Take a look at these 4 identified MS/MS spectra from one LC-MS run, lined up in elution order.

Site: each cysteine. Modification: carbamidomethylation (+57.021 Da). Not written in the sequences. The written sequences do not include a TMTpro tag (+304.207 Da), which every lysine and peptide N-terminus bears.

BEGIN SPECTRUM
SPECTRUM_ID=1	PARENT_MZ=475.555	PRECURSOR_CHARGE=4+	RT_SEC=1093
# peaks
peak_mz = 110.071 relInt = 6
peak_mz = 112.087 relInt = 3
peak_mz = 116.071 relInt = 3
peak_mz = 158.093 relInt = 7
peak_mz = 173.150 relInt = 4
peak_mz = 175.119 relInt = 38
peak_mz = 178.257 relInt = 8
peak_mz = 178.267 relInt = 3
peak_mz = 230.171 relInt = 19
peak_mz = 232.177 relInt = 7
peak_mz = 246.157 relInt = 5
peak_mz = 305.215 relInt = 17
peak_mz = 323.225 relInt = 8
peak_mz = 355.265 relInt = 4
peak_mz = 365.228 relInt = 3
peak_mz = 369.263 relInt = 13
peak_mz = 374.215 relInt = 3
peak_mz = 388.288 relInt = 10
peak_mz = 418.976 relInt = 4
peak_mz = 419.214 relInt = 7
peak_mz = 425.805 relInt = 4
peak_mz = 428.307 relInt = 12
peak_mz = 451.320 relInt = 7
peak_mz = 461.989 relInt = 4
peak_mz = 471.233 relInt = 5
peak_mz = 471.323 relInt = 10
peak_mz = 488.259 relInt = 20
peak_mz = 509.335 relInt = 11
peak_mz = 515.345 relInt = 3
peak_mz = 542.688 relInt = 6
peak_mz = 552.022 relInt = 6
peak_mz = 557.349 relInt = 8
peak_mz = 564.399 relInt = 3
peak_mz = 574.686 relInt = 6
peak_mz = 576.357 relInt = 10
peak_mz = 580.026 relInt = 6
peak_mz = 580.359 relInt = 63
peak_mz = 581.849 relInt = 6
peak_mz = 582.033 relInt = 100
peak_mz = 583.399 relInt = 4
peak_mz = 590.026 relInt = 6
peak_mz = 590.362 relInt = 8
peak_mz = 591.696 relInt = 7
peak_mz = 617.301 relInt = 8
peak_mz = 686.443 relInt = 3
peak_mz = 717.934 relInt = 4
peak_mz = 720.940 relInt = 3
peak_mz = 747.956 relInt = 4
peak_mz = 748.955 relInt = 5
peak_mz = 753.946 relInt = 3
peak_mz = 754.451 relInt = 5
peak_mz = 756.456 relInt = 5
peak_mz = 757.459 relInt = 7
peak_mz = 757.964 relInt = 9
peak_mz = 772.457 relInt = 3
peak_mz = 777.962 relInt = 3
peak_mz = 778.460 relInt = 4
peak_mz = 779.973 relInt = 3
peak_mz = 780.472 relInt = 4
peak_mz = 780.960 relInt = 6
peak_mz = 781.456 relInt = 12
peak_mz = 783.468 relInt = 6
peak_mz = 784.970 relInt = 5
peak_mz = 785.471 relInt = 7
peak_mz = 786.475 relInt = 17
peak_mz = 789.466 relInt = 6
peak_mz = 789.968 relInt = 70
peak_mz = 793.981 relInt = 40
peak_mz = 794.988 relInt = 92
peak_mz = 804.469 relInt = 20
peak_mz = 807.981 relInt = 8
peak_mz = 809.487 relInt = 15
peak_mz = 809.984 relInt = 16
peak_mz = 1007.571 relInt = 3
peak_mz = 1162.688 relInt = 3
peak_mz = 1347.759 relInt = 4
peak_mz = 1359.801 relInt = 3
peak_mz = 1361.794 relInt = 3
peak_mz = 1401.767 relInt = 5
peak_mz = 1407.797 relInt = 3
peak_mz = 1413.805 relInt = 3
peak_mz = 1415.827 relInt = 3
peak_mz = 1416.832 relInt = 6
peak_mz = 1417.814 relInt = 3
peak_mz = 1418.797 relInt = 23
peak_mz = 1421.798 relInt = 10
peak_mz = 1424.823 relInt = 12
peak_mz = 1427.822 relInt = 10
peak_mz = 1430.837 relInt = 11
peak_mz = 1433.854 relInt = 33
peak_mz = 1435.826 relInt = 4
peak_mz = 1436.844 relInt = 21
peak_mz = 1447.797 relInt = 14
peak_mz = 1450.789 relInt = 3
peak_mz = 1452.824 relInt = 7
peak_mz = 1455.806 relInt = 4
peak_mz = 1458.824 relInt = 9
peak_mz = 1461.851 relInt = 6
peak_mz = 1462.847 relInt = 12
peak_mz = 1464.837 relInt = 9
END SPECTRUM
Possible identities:
1) KLKENQAR, probable, 90%
PTMs: only the fixed ones
Elemental formula: C65[13C]21H150N18[15N]6O22
From protein: Myosin-6 (Myh6, Q02566)
Position in protein: 1109-1116
Protein's organism: Mus musculus
Neutral mass: 1898.191 Da
Labelled peaks: 112.087 -> Imm-R-NH3 | 158.093 -> y1-NH3 | 175.119 -> y1 | 246.157 -> y2 | 305.215 -> intact tag | 369.263 -> b1(2+) | 374.215 -> y3 | 425.805 -> b2(2+) | 428.307 -> b3(3+) | 471.233 -> y4-NH3 | 471.323 -> b4(3+) | 488.259 -> y4 | 509.335 -> b5(3+) | 552.022 -> b6(3+) | 581.849 -> y7(2+) | 617.301 -> y5 | 1162.688 -> y7

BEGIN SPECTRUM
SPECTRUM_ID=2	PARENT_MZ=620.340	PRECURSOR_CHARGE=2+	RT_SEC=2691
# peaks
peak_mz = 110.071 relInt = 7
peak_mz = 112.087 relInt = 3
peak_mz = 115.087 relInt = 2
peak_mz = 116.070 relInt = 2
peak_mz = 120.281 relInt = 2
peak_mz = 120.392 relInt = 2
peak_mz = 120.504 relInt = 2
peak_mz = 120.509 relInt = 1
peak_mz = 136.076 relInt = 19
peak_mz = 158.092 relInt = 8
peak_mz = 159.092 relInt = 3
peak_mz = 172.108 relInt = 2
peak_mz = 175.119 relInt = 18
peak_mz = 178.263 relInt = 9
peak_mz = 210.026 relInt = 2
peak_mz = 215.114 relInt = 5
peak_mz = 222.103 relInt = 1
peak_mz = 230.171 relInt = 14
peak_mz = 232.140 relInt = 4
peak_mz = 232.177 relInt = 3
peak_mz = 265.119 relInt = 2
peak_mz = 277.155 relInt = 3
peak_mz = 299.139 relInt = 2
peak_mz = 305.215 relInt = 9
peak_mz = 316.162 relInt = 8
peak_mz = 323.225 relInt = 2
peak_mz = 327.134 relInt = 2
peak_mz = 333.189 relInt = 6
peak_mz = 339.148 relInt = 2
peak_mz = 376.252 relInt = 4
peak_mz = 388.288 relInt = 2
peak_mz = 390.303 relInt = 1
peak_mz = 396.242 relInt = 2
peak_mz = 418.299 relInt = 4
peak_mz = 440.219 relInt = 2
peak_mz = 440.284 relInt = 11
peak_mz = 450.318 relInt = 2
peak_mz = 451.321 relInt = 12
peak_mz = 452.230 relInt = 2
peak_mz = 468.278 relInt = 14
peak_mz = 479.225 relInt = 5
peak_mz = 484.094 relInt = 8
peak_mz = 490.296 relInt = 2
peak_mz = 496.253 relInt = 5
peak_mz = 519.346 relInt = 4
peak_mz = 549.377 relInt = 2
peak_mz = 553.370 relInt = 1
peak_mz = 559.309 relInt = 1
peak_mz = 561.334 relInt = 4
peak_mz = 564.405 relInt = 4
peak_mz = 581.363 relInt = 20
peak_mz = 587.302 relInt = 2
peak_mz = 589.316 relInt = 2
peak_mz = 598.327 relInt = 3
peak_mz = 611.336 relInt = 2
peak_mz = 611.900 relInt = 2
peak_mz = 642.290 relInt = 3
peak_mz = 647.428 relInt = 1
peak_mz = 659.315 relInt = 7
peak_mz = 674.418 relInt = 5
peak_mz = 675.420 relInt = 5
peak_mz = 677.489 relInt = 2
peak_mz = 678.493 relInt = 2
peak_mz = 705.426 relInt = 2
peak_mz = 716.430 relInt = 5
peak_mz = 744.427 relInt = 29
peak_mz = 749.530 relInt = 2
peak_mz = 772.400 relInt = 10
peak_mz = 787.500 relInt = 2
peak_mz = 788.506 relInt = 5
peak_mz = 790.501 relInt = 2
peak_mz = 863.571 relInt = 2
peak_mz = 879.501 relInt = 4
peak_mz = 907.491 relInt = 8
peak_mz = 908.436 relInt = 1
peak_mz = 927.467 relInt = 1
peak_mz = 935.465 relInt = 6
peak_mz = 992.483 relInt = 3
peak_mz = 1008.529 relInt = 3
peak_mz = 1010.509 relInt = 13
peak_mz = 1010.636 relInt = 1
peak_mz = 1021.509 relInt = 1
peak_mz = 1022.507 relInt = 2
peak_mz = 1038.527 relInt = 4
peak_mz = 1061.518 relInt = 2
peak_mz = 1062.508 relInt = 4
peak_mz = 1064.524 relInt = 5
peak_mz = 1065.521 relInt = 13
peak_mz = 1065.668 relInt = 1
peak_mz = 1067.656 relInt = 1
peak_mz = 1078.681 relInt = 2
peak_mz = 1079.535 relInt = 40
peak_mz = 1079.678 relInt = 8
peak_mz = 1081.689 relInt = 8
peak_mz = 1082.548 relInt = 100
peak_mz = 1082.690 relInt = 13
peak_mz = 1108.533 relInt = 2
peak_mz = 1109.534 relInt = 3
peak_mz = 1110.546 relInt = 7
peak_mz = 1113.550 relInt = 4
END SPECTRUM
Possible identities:
1) YLYYTGR, secure, 99%
PTMs: only the fixed ones
Elemental formula: C53[13C]7H87N11[15N]2O15
From protein: 26S proteasome non-ATPase regulatory subunit 3 (Psmd3, P14685)
Position in protein: 284-290
Protein's organism: Mus musculus
Neutral mass: 1238.665 Da
Labelled peaks: 112.087 -> Imm-R-NH3 | 136.076 -> Imm-Y | 158.092 -> y1-NH3 | 175.119 -> y1 | 215.114 -> y2-NH3 | 232.140 -> y2 | 305.215 -> intact tag | 316.162 -> y3-NH3 | 333.189 -> y3 | 440.219 -> internal-LYY | 440.284 -> a1 | 468.278 -> b1 | 479.225 -> y4-NH3 | 496.253 -> y4 | 553.370 -> a2 | 581.363 -> b2 | 611.336 -> p-H2O(2+) | 642.290 -> y5-NH3 | 659.315 -> y5 | 716.430 -> a3 | 744.427 -> b3 | 772.400 -> y6 | 907.491 -> b4 | 1008.529 -> b5

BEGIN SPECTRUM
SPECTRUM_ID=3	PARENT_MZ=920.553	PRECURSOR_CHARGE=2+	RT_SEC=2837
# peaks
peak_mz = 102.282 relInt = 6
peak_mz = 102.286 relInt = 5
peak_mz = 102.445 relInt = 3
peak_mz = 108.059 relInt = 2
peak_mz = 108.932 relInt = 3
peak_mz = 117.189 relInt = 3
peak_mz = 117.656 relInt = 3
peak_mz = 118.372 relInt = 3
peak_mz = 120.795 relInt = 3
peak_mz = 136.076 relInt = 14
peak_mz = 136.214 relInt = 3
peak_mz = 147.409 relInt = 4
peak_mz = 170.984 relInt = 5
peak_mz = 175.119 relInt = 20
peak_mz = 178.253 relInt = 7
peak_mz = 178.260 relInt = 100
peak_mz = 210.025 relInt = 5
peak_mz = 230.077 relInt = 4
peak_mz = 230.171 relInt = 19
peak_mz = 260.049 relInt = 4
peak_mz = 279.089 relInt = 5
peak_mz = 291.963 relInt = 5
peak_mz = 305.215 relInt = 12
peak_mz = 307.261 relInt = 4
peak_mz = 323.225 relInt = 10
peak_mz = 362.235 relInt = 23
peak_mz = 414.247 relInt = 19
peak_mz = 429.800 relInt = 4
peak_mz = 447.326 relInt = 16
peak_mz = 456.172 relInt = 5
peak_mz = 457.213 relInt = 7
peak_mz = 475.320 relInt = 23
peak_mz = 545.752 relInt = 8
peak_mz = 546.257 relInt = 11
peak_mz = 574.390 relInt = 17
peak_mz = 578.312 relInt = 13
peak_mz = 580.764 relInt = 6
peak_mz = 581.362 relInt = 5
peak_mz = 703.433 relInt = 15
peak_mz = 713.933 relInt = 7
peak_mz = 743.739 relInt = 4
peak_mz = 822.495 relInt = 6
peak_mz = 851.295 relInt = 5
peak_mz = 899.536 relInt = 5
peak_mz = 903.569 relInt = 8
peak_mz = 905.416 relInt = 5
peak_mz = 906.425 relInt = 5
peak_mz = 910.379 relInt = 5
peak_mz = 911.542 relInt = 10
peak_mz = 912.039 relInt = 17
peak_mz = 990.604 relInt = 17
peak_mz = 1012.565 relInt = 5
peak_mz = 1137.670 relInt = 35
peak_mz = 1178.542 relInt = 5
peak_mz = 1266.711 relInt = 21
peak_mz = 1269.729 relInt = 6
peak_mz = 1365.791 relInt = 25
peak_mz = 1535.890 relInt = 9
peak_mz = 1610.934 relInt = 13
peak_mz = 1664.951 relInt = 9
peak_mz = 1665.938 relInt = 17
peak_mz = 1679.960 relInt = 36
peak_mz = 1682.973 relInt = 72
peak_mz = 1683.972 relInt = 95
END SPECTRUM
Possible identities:
1) GIVEFSGKPAAR, secure, 99%
PTMs: only the fixed ones
Elemental formula: C71[13C]14H140N18[15N]4O22
From protein: Non-POU domain-containing octamer-binding protein (Nono, Q99K48)
Position in protein: 193-204
Protein's organism: Mus musculus
Neutral mass: 1839.091 Da
Labelled peaks: 175.119 -> y1 | 305.215 -> intact tag | 362.235 -> b1 | 414.247 -> y4 | 447.326 -> a2 | 475.320 -> b2 | 574.390 -> b3 | 703.433 -> b4 | 713.933 -> b8(2+) | 903.569 -> y6 | 911.542 -> p-H2O(2+) | 912.039 -> p-NH3(2+) | 990.604 -> y7 | 1137.670 -> y8 | 1266.711 -> y9 | 1365.791 -> y10

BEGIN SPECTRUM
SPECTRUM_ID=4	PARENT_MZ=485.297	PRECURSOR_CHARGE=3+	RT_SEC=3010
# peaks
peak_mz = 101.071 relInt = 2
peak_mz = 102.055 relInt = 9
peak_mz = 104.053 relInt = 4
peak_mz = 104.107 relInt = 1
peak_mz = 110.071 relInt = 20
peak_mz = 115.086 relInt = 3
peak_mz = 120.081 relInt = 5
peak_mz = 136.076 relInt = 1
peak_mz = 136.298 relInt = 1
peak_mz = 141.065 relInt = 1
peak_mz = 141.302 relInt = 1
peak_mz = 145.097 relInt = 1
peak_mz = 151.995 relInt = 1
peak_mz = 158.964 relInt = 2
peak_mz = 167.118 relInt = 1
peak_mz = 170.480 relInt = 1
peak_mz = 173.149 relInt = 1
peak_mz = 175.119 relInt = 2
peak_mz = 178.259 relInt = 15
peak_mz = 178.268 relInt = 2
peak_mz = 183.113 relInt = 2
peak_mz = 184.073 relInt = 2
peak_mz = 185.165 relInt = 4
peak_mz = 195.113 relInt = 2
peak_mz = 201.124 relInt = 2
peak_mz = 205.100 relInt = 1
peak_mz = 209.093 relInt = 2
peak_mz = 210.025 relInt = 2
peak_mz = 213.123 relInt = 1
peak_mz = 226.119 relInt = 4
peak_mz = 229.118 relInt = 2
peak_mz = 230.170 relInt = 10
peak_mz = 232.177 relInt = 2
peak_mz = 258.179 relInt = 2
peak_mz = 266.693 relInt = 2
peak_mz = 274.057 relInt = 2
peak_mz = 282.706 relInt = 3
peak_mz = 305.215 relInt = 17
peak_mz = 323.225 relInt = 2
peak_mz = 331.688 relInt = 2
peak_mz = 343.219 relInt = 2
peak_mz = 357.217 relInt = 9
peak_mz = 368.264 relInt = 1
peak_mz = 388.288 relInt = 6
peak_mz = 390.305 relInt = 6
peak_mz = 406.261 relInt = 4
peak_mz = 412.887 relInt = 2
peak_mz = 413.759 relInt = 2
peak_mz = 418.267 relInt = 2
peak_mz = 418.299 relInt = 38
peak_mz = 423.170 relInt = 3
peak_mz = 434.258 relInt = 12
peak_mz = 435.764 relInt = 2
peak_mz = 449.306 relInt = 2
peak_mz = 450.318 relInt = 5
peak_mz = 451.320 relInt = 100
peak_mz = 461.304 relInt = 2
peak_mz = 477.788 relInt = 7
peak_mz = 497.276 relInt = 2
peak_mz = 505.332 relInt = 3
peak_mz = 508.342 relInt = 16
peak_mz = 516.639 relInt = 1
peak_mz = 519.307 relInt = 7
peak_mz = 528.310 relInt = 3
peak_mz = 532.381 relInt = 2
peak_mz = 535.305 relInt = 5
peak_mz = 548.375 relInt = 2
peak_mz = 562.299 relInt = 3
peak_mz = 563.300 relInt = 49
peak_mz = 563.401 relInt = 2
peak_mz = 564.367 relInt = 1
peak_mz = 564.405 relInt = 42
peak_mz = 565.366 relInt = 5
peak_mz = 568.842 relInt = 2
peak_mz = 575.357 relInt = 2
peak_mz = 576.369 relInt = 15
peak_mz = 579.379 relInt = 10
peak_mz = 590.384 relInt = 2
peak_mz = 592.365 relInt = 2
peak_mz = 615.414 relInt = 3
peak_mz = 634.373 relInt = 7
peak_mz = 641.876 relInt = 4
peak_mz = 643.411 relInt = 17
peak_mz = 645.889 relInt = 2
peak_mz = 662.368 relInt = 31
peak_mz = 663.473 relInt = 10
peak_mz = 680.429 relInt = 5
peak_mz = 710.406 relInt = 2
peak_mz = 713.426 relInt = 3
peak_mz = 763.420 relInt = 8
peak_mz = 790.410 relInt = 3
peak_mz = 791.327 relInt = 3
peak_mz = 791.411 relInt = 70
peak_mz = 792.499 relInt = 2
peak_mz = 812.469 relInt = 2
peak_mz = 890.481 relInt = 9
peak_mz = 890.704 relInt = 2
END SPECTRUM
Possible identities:
1) EEVEVLK, probable, 95%
PTMs: only the fixed ones
Elemental formula: C53[13C]14H114N10[15N]4O20
Neutral mass: 1452.869 Da
Labelled peaks: 102.055 -> Imm-E | 201.124 -> internal-EV-CO | 229.118 -> internal-EV | 282.706 -> y2(2+) | 305.215 -> intact tag | 406.261 -> a1 | 434.258 -> b1 | 451.320 -> y1 | 535.305 -> a2 | 563.300 -> b2 | 564.405 -> y2 | 634.373 -> a3 | 662.368 -> b3 | 663.473 -> y3 | 763.420 -> a4 | 791.411 -> b4 | 890.481 -> b5

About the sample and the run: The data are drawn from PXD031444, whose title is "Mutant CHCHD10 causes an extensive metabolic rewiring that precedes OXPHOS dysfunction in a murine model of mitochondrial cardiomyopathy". The sample was prepared from Mus musculus. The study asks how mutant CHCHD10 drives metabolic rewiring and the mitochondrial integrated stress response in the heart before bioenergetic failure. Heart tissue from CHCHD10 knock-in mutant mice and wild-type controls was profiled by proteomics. Sample conditions: material: heart. Proteolytic enzyme: trypsin. Fragmentation: HCD; instrument: Orbitrap Fusion Lumos.